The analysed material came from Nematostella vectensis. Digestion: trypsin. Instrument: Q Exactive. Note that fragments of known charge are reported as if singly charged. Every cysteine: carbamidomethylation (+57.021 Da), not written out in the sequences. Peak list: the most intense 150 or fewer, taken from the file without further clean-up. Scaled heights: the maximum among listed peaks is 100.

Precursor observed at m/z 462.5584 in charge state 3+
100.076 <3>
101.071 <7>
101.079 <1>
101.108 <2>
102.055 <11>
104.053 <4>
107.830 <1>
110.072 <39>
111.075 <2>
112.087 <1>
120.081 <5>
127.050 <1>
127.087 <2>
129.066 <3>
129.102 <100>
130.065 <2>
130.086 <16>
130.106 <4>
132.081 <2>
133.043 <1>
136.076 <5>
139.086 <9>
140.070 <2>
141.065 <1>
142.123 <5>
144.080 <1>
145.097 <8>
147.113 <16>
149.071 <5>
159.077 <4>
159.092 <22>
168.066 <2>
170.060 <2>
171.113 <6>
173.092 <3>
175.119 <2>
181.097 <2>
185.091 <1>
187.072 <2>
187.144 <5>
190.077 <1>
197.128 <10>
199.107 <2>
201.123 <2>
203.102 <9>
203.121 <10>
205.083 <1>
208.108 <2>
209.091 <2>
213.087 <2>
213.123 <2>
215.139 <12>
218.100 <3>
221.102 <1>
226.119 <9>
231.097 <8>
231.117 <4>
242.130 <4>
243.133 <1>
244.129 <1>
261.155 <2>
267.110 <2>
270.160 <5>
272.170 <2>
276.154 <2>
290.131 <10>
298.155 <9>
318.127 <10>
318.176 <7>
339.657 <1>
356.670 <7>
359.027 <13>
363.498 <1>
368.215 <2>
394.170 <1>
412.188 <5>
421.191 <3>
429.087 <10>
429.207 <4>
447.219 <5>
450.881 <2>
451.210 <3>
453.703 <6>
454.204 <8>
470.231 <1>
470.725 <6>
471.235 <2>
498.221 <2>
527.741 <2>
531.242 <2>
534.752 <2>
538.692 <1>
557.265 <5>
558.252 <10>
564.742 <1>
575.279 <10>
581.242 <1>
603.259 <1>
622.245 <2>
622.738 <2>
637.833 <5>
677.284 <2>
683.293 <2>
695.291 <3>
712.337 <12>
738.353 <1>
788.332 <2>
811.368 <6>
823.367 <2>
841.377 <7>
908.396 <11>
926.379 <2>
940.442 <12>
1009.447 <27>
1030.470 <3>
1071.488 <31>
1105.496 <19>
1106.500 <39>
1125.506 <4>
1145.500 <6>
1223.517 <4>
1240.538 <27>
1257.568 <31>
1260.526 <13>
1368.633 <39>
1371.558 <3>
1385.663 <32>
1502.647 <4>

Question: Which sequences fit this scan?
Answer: KWMVEHQEGNK (confident, 99%)

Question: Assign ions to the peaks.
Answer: imm Q = 101.07; a1 = 101.11; imm E = 102.06; imm M = 104.05; imm H = 110.07; imm H isotope = 111.08; y1-H2O = 129.10; y1-NH3 = 130.09; y1-H2O isotope = 130.11; y1 = 147.11; imm W = 159.09; y2-NH3 = 244.13; y2 = 261.16; b2-NH3 = 298.16; y3 = 318.18; y6 2+ = 356.67; y7-H2O 2+ = 412.19; y7 2+ = 421.19; y4-H2O = 429.21; y4 = 447.22; b7 2+ = 470.23; y8 2+ = 470.73; y9-NH3 2+ = 527.74; b8 2+ = 534.75; y5-H2O = 557.27; y5-NH3 = 558.25; y5 = 575.28; y6 = 712.34; y7-H2O = 823.37; y7 = 841.38; y8 = 940.44; y9 = 1071.49; b9 = 1125.51; y10-NH3 = 1240.54; y10 = 1257.57; precursor = 1385.66

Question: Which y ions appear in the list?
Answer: y1, y2, y3, y4, y5, y6, y7, y8, y9 and y10.

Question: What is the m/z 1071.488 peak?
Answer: The ion y9 accounts for m/z 1071.488: the last 9 residues (MVEHQEGNK), charge 1+.

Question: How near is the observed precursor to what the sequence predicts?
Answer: Calculated m/z: 462.5592; error: -1.7 ppm.

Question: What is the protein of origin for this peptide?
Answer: Adenylyl cyclase-associated protein (NEMVEDRAFT_v1g161560, A7RQH5), residues 317 to 327.